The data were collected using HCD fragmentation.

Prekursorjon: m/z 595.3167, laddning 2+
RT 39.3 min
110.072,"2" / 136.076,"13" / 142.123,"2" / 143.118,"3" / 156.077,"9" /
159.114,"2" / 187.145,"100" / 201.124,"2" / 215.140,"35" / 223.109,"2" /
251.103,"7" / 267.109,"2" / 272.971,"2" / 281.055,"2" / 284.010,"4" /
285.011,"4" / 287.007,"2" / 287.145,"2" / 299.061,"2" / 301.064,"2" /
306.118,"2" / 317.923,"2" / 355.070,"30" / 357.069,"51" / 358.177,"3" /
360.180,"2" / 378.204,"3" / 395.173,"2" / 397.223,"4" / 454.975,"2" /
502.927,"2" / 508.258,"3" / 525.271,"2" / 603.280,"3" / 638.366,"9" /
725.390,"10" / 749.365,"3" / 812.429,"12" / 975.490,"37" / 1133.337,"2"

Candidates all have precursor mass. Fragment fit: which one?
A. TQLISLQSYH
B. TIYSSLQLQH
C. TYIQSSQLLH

B
A count of matched b and y ions gives 1 for A, 9 for B and 3 for C.

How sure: confident, 99%
Peak assignments: imm H 110.07 | imm Y 136.08 | y1+ 156.08 | a2+ 187.15 | int. SL 201.12 | b2+ 215.14 | int. YS-CO 223.11 | int. YS 251.10 | y2-NH3+ 267.11 | b3+ 378.20 | y3+ 397.22 | y4-NH3+ 508.26 | y4+ 525.27 | y5+ 638.37 | y6+ 725.39 | y7+ 812.43 | y8+ 975.49